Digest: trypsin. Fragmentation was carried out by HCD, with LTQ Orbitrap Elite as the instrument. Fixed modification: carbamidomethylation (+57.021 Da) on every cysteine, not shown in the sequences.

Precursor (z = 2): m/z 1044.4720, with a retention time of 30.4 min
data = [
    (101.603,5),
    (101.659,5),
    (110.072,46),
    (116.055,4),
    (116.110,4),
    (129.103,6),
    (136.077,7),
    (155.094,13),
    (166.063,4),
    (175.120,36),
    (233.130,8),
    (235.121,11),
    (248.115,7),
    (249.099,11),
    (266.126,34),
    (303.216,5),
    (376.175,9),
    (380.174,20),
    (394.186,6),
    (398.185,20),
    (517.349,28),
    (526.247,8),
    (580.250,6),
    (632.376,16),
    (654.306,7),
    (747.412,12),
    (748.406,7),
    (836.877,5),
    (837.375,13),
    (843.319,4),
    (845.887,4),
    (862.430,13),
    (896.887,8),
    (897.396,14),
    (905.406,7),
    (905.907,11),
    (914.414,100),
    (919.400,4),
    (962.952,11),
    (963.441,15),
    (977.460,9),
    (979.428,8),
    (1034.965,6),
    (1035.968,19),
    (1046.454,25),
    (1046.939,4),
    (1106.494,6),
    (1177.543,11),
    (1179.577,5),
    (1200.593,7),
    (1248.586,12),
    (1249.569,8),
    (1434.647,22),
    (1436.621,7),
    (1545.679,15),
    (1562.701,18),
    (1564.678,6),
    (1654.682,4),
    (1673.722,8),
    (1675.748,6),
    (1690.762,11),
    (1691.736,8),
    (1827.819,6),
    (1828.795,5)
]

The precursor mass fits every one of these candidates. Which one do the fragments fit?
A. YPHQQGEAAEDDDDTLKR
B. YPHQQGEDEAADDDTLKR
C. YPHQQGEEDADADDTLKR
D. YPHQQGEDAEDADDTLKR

YPHQQGEAAEDDDDTLKR, labeled A. How many b and y ions does each candidate match? 20 for A, 17 for B, 16 for C and 16 for D.

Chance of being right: 0.99
Annotated peaks: 110.072: Imm-H | 136.077: Imm-Y | 175.120: y1 | 233.130: a2 | 235.121: internal PH | 266.126: internal HQ | 303.216: y2 | 380.174: b3-H2O | 394.186: internal HQQ | 398.185: b3 | 517.349: y4 | 526.247: b4 | 632.376: y5 | 654.306: b5 | 747.412: y6 | 836.877: y15-H2O 2+ | 837.375: y15-NH3 2+ | 845.887: y15 2+ | 862.430: y7 | 905.406: y16-H2O 2+ | 905.907: y16-NH3 2+ | 914.414: y16 2+ | 962.952: y17 2+ | 977.460: y8 | 1035.968: prec-NH3 2+ | 1106.494: y9 | 1177.543: y10 | 1248.586: y11 | 1434.647: y13 | 1545.679: y14-NH3 | 1562.701: y14 | 1673.722: y15-NH3 | 1690.762: y15 | 1827.819: y16